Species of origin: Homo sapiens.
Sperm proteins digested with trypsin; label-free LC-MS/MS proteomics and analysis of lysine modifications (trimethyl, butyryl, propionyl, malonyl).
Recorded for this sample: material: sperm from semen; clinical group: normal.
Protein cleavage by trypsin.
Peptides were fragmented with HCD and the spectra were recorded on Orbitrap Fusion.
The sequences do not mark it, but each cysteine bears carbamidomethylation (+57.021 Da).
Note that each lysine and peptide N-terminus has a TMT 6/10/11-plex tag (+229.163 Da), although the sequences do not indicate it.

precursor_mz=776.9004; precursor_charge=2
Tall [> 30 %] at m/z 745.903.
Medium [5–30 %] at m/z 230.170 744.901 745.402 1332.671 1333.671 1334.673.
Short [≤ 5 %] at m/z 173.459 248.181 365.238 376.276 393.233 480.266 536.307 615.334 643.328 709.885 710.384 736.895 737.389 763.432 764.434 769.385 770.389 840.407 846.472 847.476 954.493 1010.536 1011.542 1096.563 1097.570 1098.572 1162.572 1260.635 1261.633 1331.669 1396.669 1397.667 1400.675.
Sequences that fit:
1. YSYM[Oxidation]NICK | 0.90
Modifications: oxidation on M4; Precursor mass error: +2.0 ppm; Explained intensity: 30%; Neutral mass: 1551.786 Da; Stretches of unproven order: N5-I6
Identified fragments:
| m/z | ion |
|---|---|
| 230.170 | cleaved tag |
| 365.238 | a1 |
| 376.276 | y1 |
| 393.233 | b1 |
| 480.266 | b2 |
| 536.307 | y2 |
| 615.334 | a3 |
| 643.328 | b3 |
| 744.901 | parent-CH4SO²⁺ |
| 745.402 | parent-CH4SO²⁺ isotope |
| 763.432 | y4 |
| 840.407 | b5-CH4SO |
| 846.472 | y5-CH4SO |
| 1096.563 | y7-CH4SO |